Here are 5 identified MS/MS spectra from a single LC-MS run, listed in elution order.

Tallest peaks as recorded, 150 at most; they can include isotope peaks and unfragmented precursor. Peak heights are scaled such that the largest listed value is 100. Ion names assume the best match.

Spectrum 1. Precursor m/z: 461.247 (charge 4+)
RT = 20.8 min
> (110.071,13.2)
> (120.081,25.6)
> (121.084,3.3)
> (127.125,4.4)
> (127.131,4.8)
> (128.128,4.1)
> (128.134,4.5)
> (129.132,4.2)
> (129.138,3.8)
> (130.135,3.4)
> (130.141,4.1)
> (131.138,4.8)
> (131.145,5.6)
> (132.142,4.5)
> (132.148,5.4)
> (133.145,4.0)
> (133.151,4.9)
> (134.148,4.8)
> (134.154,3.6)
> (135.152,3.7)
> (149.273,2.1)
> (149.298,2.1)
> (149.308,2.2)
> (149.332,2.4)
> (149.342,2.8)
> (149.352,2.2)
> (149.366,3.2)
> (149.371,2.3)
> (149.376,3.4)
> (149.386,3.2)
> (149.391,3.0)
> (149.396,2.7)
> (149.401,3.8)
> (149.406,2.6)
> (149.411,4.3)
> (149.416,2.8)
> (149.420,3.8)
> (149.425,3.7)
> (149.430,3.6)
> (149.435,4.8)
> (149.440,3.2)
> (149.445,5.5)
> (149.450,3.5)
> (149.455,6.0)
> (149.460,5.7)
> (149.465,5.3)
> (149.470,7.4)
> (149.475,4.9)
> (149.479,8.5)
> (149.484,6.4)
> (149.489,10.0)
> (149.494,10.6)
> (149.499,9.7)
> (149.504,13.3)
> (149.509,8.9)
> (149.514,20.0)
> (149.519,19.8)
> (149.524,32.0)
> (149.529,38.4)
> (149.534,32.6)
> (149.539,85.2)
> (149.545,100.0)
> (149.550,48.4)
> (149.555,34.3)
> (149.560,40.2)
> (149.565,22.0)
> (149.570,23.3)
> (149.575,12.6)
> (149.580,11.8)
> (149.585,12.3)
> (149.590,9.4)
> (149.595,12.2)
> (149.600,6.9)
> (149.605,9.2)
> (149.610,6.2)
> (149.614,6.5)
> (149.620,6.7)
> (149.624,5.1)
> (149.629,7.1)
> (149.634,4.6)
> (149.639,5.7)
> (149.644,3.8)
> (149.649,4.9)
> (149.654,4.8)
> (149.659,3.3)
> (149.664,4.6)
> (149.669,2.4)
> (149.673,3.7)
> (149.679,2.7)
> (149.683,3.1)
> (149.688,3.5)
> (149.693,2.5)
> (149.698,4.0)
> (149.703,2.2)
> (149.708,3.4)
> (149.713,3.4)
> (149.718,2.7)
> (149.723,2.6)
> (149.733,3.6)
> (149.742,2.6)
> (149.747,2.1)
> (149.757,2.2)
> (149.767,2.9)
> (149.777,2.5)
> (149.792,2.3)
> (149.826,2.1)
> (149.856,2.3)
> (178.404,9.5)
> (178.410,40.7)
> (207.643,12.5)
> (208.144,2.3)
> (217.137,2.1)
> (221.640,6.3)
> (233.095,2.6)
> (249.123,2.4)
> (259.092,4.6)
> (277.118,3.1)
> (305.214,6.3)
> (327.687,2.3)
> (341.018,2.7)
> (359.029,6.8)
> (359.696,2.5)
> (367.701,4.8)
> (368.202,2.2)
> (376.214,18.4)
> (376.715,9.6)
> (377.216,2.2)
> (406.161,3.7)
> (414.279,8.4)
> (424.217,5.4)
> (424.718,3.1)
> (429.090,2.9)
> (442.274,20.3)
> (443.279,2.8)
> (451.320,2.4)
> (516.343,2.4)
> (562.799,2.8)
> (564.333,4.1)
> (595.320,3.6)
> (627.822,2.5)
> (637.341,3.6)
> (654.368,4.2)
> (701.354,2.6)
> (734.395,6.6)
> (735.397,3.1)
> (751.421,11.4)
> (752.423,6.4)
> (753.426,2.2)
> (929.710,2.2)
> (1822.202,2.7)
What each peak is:
120.08 immonium F
442.27 b1
376.21 y6(2+)
110.07 immonium H
751.42 y6
376.72 y6(2+) M+1
414.28 a1
734.40 y6-NH3
752.42 y6 M+1
221.64 b1(2+)
305.21 intact tag
131.15 tag reporter
424.22 b4(2+)
132.15 tag reporter
133.15 tag reporter
134.15 tag reporter
131.14 tag reporter
367.70 y6-NH3(2+)
127.13 tag reporter
128.13 tag reporter
132.14 tag reporter
127.13 tag reporter
129.13 tag reporter
654.37 y5
128.13 tag reporter
130.14 tag reporter
133.15 tag reporter
129.14 tag reporter
135.15 tag reporter
637.34 y5-NH3
134.15 tag reporter
130.14 tag reporter
121.08 immonium F M+1
735.40 y6-NH3 M+1
424.72 b4(2+) M+1
562.80 y9(2+)
443.28 b1 M+1
359.70 b3(2+)
327.69 y5(2+)
368.20 y6-NH3(2+) M+1
753.43 y6 M+2
377.22 y6(2+) M+2
Best hit: [TMTpro]-HFEEMIPPERPR - good, 90%
PTMs: a TMTpro tag on the N-terminus; Species: Homo sapiens

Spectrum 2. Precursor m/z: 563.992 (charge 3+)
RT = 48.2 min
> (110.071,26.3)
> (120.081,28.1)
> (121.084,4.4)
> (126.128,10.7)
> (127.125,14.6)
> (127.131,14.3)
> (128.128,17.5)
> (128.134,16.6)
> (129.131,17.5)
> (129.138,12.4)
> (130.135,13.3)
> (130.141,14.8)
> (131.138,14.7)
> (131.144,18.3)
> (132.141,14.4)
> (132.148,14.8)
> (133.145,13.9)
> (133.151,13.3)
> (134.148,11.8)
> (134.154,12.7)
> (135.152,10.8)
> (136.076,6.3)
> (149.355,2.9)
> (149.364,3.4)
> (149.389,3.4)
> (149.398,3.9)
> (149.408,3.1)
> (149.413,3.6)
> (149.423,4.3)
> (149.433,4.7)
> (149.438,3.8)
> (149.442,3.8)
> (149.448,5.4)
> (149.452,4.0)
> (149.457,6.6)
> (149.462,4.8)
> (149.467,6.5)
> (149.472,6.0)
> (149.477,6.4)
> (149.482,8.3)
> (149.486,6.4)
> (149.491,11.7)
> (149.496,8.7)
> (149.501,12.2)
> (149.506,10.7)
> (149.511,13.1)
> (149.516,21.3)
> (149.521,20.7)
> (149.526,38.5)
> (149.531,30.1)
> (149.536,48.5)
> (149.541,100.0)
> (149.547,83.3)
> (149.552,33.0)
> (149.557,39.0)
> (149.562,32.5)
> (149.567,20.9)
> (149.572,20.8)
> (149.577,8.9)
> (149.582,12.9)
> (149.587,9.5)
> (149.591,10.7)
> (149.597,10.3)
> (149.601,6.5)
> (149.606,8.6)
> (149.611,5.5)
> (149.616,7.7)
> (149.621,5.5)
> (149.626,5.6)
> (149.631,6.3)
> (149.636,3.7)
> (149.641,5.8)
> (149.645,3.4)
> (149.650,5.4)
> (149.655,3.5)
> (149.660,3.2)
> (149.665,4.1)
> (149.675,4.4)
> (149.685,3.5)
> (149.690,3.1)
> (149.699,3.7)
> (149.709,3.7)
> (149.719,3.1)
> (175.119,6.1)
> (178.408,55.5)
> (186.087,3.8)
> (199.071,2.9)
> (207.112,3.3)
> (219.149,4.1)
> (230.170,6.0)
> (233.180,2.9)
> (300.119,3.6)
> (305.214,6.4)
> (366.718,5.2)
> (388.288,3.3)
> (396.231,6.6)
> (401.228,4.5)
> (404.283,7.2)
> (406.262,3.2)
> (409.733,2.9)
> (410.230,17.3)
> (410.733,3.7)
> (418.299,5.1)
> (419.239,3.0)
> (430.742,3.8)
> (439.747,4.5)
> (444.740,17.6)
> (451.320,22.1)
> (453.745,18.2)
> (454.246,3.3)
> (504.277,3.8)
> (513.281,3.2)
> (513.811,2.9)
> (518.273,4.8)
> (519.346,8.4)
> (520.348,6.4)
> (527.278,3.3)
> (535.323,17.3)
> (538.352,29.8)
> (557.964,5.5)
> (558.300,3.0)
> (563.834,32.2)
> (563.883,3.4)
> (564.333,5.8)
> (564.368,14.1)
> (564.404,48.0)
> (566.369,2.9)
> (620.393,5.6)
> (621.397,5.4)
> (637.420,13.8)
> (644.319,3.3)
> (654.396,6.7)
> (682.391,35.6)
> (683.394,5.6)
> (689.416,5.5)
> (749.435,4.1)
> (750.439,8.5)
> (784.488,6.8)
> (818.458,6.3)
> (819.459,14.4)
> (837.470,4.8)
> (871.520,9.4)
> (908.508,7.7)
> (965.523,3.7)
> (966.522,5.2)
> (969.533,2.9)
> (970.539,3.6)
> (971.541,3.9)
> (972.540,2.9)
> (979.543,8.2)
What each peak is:
682.39 b3
538.35 y2
120.08 immonium F
110.07 immonium H
451.32 y1
131.14 tag reporter
453.75 b5(2+)
444.74 b5-H2O(2+)
128.13 tag reporter
129.13 tag reporter
410.23 b4(2+)
535.32 b2
128.13 tag reporter
132.15 tag reporter
130.14 tag reporter
131.14 tag reporter
127.13 tag reporter
132.14 tag reporter
127.13 tag reporter
133.15 tag reporter
637.42 y3
130.14 tag reporter
133.15 tag reporter
134.15 tag reporter
129.14 tag reporter
134.15 tag reporter
135.15 tag reporter
126.13 tag reporter
871.52 y5
404.28 b1
784.49 y4
654.40 a3
305.21 intact tag
620.39 y3-NH3
683.39 b3 M+1
518.27 b6-H2O(2+)
121.08 immonium F M+1
410.73 b4(2+) M+1
527.28 b6(2+)
454.25 b5(2+) M+1
Best hit: [TMTpro]-VMFHSFVSK[TMTpro] - firm, 99%
PTMs: a TMTpro tag on the N-terminus and a TMTpro tag on K9; Species: Homo sapiens

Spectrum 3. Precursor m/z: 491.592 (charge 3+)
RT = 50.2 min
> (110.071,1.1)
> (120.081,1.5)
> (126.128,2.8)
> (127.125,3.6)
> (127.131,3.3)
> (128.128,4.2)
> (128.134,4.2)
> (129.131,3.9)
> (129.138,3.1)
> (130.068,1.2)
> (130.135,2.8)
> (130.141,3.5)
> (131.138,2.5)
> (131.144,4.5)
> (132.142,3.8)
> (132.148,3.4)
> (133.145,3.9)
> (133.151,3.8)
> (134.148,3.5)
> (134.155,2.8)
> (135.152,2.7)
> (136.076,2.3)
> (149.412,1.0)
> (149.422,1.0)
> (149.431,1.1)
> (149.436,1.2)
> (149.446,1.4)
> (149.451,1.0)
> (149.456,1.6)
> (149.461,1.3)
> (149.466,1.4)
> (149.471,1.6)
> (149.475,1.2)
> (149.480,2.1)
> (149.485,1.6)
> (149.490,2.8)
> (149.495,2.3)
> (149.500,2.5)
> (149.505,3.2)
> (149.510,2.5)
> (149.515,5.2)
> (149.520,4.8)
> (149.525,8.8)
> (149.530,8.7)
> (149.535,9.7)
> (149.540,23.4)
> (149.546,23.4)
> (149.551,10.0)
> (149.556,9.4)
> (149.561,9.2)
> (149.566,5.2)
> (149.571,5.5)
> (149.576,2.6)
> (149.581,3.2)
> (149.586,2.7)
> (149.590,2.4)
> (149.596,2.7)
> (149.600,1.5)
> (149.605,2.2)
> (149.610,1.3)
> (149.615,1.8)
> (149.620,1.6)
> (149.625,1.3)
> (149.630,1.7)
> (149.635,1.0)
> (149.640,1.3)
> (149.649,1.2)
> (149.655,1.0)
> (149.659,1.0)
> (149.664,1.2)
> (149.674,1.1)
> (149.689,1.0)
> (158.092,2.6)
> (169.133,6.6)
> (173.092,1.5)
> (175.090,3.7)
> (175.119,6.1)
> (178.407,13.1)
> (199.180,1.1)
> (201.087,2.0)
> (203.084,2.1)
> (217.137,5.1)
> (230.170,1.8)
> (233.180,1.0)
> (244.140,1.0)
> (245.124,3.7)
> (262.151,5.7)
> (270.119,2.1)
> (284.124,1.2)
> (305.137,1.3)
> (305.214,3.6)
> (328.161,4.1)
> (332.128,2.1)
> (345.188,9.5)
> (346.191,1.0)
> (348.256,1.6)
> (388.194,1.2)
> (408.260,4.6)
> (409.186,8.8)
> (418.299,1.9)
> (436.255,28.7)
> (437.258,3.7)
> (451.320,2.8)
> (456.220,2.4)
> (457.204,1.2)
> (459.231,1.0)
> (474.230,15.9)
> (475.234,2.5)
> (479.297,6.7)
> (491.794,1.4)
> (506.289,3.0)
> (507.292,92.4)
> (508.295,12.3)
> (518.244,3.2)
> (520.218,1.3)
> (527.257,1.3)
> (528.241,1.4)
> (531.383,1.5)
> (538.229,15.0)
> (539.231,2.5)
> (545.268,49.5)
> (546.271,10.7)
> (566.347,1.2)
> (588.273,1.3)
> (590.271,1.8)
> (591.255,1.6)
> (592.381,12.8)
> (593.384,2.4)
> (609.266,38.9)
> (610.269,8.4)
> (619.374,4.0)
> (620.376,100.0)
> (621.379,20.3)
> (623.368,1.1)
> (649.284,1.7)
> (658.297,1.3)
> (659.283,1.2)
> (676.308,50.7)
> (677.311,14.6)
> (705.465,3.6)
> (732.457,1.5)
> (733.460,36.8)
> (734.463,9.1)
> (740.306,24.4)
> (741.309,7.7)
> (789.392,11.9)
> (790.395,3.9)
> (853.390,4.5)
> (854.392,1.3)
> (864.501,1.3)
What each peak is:
620.38 b3
507.29 b2
676.31 y6-CH4SO
545.27 y5-CH4SO
609.27 y5
733.46 b4
436.26 b1
740.31 y6
621.38 b3 M+1
474.23 y4-CH4SO
538.23 y4
677.31 y6-CH4SO M+1
592.38 a3
508.30 b2 M+1
789.39 y7-CH4SO
546.27 y5-CH4SO M+1
345.19 y3-CH4SO
734.46 b4 M+1
409.19 y3
610.27 y5 M+1
741.31 y6 M+1
479.30 a2
175.12 y1
262.15 y2
408.26 a1
131.14 tag reporter
853.39 y7
128.13 tag reporter
128.13 tag reporter
133.15 tag reporter
129.13 tag reporter
790.40 y7-CH4SO M+1
132.14 tag reporter
133.15 tag reporter
437.26 b1 M+1
245.12 y2-NH3
175.09 internal MA-CO
705.47 a4
305.21 intact tag
127.13 tag reporter
134.15 tag reporter
130.14 tag reporter
132.15 tag reporter
127.13 tag reporter
129.14 tag reporter
134.16 tag reporter
126.13 tag reporter
130.14 tag reporter
135.15 tag reporter
158.09 y1-NH3
131.14 tag reporter
539.23 y4 M+1
475.23 y4-CH4SO M+1
593.38 a3 M+1
203.08 internal MA
332.13 internal MAE
201.09 internal AE
591.26 y5-H2O
173.09 internal AE-CO
305.14 y5(2+)
520.22 y4-H2O
854.39 y7 M+1
864.50 b5
346.19 y3-CH4SO M+1
244.14 y2-H2O
Best hit: [TMTpro]-MALLMAEM[Oxidation]SR - firm, 99%
PTMs: a TMTpro tag on the N-terminus and oxidation on M8; Species: Homo sapiens

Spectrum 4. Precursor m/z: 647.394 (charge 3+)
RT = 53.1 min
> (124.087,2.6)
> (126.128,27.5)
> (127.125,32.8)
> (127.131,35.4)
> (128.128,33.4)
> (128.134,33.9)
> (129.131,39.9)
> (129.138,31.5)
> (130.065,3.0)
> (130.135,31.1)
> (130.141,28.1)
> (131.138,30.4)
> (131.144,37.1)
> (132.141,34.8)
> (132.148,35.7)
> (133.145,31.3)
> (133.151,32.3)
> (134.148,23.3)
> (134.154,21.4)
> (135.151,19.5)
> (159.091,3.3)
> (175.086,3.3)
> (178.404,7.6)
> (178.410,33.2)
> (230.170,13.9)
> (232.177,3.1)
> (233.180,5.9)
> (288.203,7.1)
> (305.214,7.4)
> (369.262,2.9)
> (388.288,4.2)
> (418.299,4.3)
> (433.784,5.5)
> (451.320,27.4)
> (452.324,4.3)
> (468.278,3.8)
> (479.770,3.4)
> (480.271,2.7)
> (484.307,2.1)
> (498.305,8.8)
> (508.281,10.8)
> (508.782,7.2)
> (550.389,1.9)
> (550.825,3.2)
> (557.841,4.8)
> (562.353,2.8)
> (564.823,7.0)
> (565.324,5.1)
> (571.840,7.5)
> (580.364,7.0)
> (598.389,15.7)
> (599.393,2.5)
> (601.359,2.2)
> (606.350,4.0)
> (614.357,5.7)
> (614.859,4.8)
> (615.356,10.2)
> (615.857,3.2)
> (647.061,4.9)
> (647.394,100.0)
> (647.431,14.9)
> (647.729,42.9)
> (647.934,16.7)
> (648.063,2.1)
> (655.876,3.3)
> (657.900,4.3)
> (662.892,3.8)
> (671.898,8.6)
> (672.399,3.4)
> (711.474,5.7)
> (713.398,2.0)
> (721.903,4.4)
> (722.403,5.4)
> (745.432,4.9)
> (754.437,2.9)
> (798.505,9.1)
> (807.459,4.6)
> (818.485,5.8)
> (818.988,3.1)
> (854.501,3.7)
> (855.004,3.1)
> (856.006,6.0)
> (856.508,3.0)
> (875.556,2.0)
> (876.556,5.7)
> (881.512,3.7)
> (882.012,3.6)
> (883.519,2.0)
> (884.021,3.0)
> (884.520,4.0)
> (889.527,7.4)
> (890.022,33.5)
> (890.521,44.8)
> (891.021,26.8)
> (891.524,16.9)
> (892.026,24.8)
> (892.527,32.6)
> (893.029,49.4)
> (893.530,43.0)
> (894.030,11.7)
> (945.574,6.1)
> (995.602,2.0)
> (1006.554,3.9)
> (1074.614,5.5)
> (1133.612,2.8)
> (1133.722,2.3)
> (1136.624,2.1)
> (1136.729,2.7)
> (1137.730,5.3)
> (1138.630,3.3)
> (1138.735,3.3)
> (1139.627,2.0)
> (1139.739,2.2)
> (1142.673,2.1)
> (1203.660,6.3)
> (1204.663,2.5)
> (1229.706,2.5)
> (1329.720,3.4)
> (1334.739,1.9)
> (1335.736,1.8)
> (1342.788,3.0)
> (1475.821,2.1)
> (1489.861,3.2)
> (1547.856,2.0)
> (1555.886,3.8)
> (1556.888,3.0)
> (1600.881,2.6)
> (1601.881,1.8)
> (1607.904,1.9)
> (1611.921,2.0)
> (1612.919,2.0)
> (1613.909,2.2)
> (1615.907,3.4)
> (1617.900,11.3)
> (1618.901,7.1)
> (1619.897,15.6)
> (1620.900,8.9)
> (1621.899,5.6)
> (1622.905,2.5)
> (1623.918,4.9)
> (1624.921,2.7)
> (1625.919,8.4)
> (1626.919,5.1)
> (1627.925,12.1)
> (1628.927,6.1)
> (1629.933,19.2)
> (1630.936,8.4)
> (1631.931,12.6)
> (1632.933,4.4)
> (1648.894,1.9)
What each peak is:
647.39 parent(3+)
647.73 parent(3+) M+1
129.13 tag reporter
131.14 tag reporter
132.15 tag reporter
127.13 tag reporter
132.14 tag reporter
128.13 tag reporter
128.13 tag reporter
127.13 tag reporter
133.15 tag reporter
129.14 tag reporter
133.15 tag reporter
130.14 tag reporter
131.14 tag reporter
130.14 tag reporter
126.13 tag reporter
451.32 y1
134.15 tag reporter
134.15 tag reporter
135.15 tag reporter
598.39 y2
615.36 b5(2+)
798.51 y4
498.31 b3(2+)
671.90 b6(2+)
571.84 b4(2+)
305.21 intact tag
1203.66 y7
945.57 y5
711.47 y3
433.78 b2(2+)
1074.61 y6
745.43 b7(2+)
452.32 y1 M+1
606.35 b5-H2O(2+)
662.89 b6-H2O(2+)
672.40 b6(2+) M+1
615.86 b5(2+) M+1
1489.86 b7
1342.79 b6
369.26 b1(2+)
1204.66 y7 M+1
599.39 y2 M+1
1229.71 b5
648.06 parent(3+) M+2
1142.67 b4
995.60 b3
Best hit: [TMTpro]-K[TMTpro]EEFSLFK[TMTpro] - firm, 99%
PTMs: a TMTpro tag on the N-terminus, a TMTpro tag on K1 and a TMTpro tag on K8; Species: Homo sapiens

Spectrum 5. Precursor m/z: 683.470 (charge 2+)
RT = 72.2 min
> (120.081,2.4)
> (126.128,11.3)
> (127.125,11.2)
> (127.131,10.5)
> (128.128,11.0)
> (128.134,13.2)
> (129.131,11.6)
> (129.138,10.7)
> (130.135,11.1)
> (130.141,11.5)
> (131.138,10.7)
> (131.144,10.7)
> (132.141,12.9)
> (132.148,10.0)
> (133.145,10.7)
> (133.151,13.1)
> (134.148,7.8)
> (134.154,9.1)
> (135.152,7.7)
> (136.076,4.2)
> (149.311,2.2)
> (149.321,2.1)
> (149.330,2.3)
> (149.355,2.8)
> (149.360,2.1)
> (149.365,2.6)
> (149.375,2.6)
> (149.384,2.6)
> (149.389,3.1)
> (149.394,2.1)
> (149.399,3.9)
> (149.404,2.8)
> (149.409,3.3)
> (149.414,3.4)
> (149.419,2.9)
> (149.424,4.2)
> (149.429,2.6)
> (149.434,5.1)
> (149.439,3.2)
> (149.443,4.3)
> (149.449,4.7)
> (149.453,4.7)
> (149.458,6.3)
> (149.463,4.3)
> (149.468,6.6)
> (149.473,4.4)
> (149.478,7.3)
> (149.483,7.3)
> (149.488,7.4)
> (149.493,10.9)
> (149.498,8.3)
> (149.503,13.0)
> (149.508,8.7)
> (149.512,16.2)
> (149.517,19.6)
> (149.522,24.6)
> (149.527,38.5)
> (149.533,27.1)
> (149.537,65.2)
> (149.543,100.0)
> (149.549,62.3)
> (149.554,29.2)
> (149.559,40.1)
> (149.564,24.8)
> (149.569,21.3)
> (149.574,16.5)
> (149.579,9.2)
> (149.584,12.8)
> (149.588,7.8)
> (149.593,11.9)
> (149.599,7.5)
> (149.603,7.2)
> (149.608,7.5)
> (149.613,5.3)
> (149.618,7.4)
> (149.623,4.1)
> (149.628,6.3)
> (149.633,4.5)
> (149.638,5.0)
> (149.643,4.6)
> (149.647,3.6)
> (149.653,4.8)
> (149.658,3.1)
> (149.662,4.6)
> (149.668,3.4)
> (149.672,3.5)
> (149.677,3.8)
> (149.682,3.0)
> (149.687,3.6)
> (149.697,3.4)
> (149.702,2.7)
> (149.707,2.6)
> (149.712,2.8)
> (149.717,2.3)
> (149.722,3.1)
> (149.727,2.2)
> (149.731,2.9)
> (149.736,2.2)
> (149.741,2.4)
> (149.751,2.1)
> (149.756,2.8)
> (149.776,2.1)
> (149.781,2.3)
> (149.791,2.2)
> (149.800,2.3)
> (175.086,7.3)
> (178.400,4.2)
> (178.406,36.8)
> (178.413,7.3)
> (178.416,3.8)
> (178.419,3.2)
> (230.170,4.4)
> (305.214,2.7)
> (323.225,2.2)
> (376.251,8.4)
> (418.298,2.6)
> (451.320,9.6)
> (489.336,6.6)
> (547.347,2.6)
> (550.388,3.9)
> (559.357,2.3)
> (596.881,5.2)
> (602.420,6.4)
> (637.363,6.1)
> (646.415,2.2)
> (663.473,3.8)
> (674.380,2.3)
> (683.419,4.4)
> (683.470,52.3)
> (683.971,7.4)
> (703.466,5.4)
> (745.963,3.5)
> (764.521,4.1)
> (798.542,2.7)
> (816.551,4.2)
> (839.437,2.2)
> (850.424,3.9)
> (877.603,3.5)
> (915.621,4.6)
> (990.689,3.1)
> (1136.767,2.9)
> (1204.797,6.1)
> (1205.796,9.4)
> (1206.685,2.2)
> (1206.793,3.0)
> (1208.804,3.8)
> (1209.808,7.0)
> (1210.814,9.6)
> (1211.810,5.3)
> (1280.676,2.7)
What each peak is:
683.47 parent(2+)
128.13 tag reporter
133.15 tag reporter
132.14 tag reporter
129.13 tag reporter
130.14 tag reporter
126.13 tag reporter
127.13 tag reporter
130.14 tag reporter
128.13 tag reporter
131.14 tag reporter
133.15 tag reporter
131.14 tag reporter
129.14 tag reporter
127.13 tag reporter
132.15 tag reporter
451.32 y1
134.15 tag reporter
376.25 b1
134.15 tag reporter
135.15 tag reporter
683.97 parent(2+) M+1
489.34 b2
602.42 b3
703.47 b4
915.62 b6
816.55 b5
764.52 y4
550.39 y2
663.47 y3
877.60 y5
990.69 y6
798.54 b5-H2O
305.21 intact tag
Best hit: [TMTpro]-AILTLVK[TMTpro] - good, 90%
PTMs: a TMTpro tag on the N-terminus and a TMTpro tag on K7; Species: Homo sapiens

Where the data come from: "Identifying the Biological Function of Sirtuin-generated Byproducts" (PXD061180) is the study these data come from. Sample: Homo sapiens. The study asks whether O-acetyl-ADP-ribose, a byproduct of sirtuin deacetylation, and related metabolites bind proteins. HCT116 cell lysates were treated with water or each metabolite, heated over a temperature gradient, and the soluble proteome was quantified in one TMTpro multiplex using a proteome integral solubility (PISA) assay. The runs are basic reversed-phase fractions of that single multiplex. Recorded for this sample: strain: HCT116; material: cell lysate; extract: soluble fraction after 48-58 °C heat gradient; multiplexed treatments: water control, O-acetyl-ADP-ribose, ADP-ribose, nicotinamide, NAD, AMP (1 mM each). Cleavage enzyme: trypsin. The measurements used Orbitrap Fusion Lumos as the mass spectrometer and HCD for fragmentation.